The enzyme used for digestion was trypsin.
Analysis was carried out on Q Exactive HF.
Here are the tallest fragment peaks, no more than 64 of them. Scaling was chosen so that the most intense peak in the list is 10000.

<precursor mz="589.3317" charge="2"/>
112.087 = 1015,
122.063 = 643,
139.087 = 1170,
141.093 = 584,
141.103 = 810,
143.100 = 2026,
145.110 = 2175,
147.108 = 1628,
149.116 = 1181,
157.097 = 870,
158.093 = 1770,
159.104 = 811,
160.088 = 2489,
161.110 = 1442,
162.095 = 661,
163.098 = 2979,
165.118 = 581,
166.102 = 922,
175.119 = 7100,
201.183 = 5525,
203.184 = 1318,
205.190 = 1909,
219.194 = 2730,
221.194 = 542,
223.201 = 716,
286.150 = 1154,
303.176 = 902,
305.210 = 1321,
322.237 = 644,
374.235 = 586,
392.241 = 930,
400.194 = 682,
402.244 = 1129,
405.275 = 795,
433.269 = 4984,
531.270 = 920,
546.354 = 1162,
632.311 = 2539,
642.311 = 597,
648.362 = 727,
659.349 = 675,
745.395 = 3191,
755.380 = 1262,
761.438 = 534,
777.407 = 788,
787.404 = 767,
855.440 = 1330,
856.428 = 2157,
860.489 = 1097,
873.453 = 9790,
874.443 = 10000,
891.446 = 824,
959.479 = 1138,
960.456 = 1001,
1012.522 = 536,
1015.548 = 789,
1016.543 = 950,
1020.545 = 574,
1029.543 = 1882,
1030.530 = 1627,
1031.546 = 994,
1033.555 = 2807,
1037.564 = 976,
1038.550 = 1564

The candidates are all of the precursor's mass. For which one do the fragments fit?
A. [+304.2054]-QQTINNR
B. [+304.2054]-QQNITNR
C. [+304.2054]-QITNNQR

Choice C ([+304.2054]-QITNNQR).

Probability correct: 0.99
Fragment ions:
- y(1), 175.12
- b(1), 433.27
- y(6), 745.40
- y(5), 632.31
- y(1)-NH3, 158.09
- whole tag, 305.21
- b(2), 546.35
- y(2)-NH3, 286.15
- imm R-NH3, 112.09
- y(4), 531.27
- y(2), 303.18
- a(1), 405.28
- y(3)-NH3, 400.19
- b(4), 761.44